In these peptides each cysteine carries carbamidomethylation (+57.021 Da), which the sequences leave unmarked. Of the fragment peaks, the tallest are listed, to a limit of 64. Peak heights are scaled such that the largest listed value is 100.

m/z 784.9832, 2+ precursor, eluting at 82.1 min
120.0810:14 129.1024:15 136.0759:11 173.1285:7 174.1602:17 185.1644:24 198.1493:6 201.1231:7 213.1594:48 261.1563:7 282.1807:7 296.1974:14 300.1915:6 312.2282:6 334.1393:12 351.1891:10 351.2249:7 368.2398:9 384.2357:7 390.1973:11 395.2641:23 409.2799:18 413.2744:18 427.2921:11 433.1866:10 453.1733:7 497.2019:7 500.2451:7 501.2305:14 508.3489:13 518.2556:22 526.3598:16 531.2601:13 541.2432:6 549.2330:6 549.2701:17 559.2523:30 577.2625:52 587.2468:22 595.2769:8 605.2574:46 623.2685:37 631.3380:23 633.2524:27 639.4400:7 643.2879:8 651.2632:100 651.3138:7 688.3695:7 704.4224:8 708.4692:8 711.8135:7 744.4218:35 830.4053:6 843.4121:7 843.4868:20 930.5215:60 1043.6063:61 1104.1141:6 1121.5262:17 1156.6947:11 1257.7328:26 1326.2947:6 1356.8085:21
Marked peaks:
ion	m/z
y1-H2O	129.1024
int VT-CO	173.1285
a2	185.1644
int VT	201.1231
b2	213.1594
y3	261.1563
int VVT-H2O	282.1807
int VVT	300.1915
b3	312.2282
y4	390.1973
b4-H2O	395.2641
b4	413.2744
int VTLL	427.2921
y5-H2O	500.2451
y5-NH3	501.2305
b5-H2O	508.3489
y5	518.2556
b5	526.3598
y6	631.3380
b6	639.4400
b7-H2O	708.4692
y7	744.4218
y8	843.4868
y9	930.5215
y10	1043.6063
y11	1156.6947
y12	1257.7328
y13	1356.8085
Peptide call: IVVTLLSVLIQEGGK
Estimated probability: 0.99
Monoisotopic mass: 1567.9549 Da
Mass error: -1.9 ppm
Share of listed intensity explained: 47%
Bonds covered: 11 of 14
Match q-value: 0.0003
Organism: Candida albicans
Stretches of unproven order: I1-V2, G13-K15

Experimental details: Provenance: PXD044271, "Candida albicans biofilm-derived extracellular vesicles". The biological source of the sample is Candida albicans. Recorded for this sample: strain: SC5314; material: biofilm-derived extracellular vesicles; medium: RPMI 1640 with HEPES; time: 48 h biofilm growth. Digestion enzyme: trypsin. Instrument for these spectra: Q Exactive HF.